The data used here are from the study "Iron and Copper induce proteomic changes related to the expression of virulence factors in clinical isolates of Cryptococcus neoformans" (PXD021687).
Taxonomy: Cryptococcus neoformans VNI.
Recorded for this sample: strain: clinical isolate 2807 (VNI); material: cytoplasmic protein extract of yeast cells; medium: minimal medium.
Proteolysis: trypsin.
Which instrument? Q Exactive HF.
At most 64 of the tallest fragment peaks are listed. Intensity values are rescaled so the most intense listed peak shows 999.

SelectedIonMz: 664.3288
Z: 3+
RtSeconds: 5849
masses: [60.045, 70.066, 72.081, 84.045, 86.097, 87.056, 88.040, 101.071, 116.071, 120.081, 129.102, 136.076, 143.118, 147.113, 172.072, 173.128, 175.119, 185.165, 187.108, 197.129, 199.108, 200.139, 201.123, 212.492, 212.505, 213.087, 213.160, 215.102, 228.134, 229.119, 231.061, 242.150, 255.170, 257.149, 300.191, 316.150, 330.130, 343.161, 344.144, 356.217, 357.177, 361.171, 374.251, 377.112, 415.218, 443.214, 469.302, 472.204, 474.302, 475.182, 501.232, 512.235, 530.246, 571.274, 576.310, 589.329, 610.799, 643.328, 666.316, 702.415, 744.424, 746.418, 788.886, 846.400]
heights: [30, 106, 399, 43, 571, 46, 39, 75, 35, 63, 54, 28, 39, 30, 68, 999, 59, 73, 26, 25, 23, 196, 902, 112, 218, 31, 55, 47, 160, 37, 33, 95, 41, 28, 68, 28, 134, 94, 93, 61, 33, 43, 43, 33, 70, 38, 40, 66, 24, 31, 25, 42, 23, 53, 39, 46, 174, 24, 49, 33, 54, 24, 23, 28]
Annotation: y1 at 175.119, y3 at 374.251, y5 at 576.310, y7 at 746.418, y11++ at 610.799, y14++ at 788.886, y15++ at 846.400, b2 at 201.123, b3 at 300.191, b4 at 415.218, b5 at 530.246, b6 at 643.328, y12-NH3++ at 666.316, b5-H2O at 512.235, a1 at 60.045, a2 at 173.128, LV-CO internal at 185.165, VD-CO internal at 187.108, KA internal at 200.139, PD internal at 213.087, LV internal at 213.160, VD internal at 215.102, DL internal at 229.119, DD internal at 231.061, LQ internal at 242.150, LSD internal at 316.150, VDD internal at 330.130, DDL internal at 344.144, DLQ internal at 357.177, LVDD internal at 443.214, DDLQ internal at 472.204, PDFD internal at 475.182, imm(P) at 70.066, imm(V) at 72.081, imm(Q-NH3) at 84.045, imm(L/I) at 86.097, imm(D) at 88.040, imm(Q) at 101.071, imm(F) at 120.081
Plausible peptides:
1. SLVDDLQPDFDGLSDKAR, very strong, 99%
Mods: none | Mass error: +0.1 ppm | Share of listed intensity explained: 78% | Bonds covered: 10 of 17 | From protein: Guanine nucleotide-binding protein subunit beta-like protein (CNAG_05465, J9W3X8) | Stretches of unproven order: S1-L2, P8-D11, G12-L13, S14-D15, K16-A17
Probably co-isolated: DNM[Oxidation]TFLDLSVR [z=2] - b3 at 377.112, y4 at 474.302, y5 at 589.329, y6 at 702.415